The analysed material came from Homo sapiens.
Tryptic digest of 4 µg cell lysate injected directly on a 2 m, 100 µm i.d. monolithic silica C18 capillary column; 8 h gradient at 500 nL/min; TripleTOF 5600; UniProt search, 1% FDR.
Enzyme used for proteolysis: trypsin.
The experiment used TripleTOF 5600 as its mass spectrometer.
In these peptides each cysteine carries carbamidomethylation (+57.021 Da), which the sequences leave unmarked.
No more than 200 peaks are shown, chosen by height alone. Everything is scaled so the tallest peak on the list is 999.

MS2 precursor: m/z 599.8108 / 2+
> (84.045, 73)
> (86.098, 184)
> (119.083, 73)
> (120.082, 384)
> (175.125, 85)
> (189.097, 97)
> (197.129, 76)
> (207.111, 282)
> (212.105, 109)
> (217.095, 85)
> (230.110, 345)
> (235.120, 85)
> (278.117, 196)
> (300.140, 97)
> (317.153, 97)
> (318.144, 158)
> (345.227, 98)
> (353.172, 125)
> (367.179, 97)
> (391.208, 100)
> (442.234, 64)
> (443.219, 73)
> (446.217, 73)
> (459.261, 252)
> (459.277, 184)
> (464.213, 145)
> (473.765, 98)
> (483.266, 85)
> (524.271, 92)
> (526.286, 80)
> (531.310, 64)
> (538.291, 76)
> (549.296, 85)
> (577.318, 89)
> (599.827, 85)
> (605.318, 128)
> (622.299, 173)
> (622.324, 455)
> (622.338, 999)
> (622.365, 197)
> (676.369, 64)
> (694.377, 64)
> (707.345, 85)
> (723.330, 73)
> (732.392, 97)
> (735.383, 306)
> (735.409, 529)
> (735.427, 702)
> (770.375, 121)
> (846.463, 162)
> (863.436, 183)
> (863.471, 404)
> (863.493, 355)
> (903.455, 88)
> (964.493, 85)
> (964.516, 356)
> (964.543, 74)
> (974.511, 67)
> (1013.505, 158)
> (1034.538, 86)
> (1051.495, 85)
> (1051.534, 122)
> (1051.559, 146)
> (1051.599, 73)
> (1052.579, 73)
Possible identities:
1. FSTQIYNLGR (almost certain)
Molecular formula: C54H83N15O16 | Calculated monoisotopic mass: 1197.6142 Da | Matched intensity: 38% | Cleavages seen: 7 of 9 | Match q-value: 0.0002 | Protein match: Lysyl oxidase homolog 4 (LOXL4, Q96JB6) | Taxon: Homo sapiens
Fragment matches:
  735.409 y6
  622.324 y5
  863.471 y7
  120.082 imm F
  964.516 y8
  207.111 a2
  459.261 y4
  86.098 imm L/I
  846.463 y7-17
  318.144 b3-18
  1051.559 y9
  464.213 b4
  473.765 y8-18^2+
  345.227 y3
  1034.538 y9-17
  217.095 b2-18
  526.286 y9^2+
  84.045 imm Q-17
  723.330 b6-17
  442.234 y4-17